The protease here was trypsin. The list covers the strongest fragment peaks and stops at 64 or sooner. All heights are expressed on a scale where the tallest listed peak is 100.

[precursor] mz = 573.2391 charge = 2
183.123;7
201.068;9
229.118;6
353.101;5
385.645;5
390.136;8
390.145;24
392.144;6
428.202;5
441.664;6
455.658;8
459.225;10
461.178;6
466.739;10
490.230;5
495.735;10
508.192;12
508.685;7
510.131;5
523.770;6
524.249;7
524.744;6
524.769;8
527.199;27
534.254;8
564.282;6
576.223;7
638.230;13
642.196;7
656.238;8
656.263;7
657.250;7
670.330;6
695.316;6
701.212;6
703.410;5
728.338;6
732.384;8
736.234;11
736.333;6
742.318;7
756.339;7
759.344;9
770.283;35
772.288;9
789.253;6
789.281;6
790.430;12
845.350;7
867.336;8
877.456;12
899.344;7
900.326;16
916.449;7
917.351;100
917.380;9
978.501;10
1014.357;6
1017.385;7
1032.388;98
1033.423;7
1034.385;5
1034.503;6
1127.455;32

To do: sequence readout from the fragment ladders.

Precursor m/z 573.2391 at 2+ works out to 1144.464 Da neutral mass.

y ions read from the C-terminal end; the starting point is water plus a proton (19.018):
y? 390.145: +371.127 = a gap, left open
y? 527.199: +137.054 = H
y? 656.238: +129.039 = E
y? 770.283: +114.045 = N
y? 917.351: +147.068 = F
y? 1032.388: +115.037 = D
Going from the last y ion to the whole peptide (MH+): 113.08 = L/I

b series (read from the N-terminus; start 1.007, a proton):
b2 229.118: +228.111 = a gap consistent with D + L/I, or E + V, or M + P
b4 490.230: +261.112 = a gap consistent with F + N
b6 756.339: +266.109 = a gap consistent with E + H
Delta (MH+ - H2O - last b): 371.12 = a gap, left open

Putting the steps together: LDFNEH[gap 371.127]. This is not a full sequence. L = Leu or Ile.

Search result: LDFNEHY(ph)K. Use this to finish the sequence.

Y(ph)K weighs 371.125, for the gap of 371.127.
Peptide mass: 1144.459 Da (calculated).

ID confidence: 0.99
Fragment ions: {"390.15": "y2", "527.20": "y3", "656.24": "y4", "770.28": "y5", "385.65": "y5²⁺", "917.35": "y6", "1032.39": "y7", "229.12": "b2", "490.23": "b4", "756.34": "b6", "638.23": "y4-H2O", "899.34": "y6-H2O", "900.33": "y6-NH3", "1014.36": "y7-H2O", "728.34": "a6", "524.25": "parent-H3PO4²⁺"}